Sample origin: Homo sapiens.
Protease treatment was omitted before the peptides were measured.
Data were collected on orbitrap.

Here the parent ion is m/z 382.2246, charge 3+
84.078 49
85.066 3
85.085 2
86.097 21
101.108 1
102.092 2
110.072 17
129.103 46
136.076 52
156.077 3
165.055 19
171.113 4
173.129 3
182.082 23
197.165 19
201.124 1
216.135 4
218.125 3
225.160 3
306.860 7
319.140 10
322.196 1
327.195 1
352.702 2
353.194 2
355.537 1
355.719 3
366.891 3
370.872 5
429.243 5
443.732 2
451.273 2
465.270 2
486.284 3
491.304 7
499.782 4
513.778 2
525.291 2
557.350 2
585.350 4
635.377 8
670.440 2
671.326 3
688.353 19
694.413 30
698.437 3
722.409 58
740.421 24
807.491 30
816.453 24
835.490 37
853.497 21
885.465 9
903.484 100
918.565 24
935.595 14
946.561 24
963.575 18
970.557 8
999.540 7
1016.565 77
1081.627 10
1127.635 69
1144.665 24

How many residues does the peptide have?
9 amino acid residues.

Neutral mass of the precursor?
1143.652 Da; that is (m/z − 1.00728) times 3.

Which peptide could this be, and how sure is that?
#1 KISKNRVHY [99%]

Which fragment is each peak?
86.097 (Imm-L/I), 101.108 (a1+), 110.072 (Imm-H), 136.076 (Imm-Y), 173.129 (int IS-CO), 182.082 (y1+), 201.124 (int IS), 216.135 (int SK), 225.160 (b2-NH3+), 319.140 (y2+), 355.719 (b6-NH3++), 443.732 (y7-NH3++), 499.782 (y8-H2O++), 671.326 (y5-NH3+), 688.353 (y5+), 816.453 (y6+), 885.465 (y7-H2O+), 903.484 (y7+), 935.595 (a8+), 946.561 (b8-NH3+), 963.575 (b8+), 999.540 (y8-NH3+), 1016.565 (y8+), 1144.665 (precursor+)

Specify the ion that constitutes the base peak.
m/z 903.484 is y7+: the last 7 residues (SKNRVHY), charge 1+.

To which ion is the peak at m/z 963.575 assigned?
m/z 963.575 represents b8+, namely the first 8 residues (KISKNRVH), charge 1+.

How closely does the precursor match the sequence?
Against the calculated m/z of 382.2244, the error is +0.6 ppm.

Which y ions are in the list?
y1, y2, y5, y6, y7 and y8.